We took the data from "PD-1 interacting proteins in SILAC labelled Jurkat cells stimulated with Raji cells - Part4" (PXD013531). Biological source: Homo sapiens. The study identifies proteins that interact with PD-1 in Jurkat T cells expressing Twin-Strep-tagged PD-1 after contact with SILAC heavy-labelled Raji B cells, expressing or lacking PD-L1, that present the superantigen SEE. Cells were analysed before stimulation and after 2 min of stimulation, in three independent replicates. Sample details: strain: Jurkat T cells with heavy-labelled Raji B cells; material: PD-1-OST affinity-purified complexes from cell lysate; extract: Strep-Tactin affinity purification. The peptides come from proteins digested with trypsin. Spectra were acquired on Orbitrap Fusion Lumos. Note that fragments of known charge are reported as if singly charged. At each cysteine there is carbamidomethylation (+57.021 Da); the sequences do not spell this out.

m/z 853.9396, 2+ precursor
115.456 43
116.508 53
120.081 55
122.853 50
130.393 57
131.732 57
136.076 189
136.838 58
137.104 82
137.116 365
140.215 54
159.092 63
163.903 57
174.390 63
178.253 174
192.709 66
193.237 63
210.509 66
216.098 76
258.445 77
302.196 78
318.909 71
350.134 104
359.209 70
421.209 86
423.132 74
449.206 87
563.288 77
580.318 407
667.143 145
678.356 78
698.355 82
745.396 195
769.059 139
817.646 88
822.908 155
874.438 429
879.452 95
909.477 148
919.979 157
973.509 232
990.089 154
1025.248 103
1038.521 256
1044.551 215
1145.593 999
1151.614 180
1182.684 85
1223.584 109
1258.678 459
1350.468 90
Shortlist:
* EGYVLTAVEGTIGDFK(+8)	confident
Formula: C71[13C]6H119N15[15N]2O26; Intensity explained: 47%; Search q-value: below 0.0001; Stretches of unproven order: E1-Y3, G10-D14, F15-K16
Identified fragments: {"1145.593": "y(11)", "1258.678": "y(12)", "874.438": "y(8)", "137.116": "y(1)-H2O", "973.509": "y(9)", "1044.551": "y(10)", "745.396": "y(7)", "136.076": "Imm-Y", "350.134": "b(3)", "449.206": "b(4)", "421.209": "a(4)", "302.196": "y(2)", "120.081": "Imm-F"}